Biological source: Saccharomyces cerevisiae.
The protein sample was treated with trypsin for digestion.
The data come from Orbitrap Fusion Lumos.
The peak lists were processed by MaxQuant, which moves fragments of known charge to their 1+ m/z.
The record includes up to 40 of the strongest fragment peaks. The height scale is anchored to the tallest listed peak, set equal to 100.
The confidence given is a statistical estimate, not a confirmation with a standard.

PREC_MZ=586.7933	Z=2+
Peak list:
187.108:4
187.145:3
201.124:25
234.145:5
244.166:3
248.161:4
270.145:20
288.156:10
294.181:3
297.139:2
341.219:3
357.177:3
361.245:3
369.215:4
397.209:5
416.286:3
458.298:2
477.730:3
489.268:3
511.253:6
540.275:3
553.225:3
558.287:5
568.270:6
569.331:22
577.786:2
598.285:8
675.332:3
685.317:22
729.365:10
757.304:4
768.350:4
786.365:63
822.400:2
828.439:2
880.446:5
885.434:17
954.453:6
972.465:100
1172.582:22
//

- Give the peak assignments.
  234.145 y2 +SK, 397.209 y3 +Y, 511.253 y4 +N, 598.285 y5 +S, 685.317 y6 +S, 786.365 y7 +T, 885.434 y8 +V, 972.465 y9 +S, 201.124 b2 +SI, 288.156 b3 +S, 768.350 y7-H2O, 954.453 y9-H2O, 477.730 y9-H2O++, 270.145 b3-H2O, 369.215 b4-H2O, 577.786 precursor-H2O++, 1172.582 precursor, 187.108 int SV

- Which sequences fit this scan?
  * SISVTSSNYSK (confidence 99%)

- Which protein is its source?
  GTPase-interacting component 2 (GIC2, Q06648), residues 217 to 227.

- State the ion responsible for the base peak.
  m/z: 972.465 | Ion: y9 | Description: the last 9 residues (SVTSSNYSK), charge 1+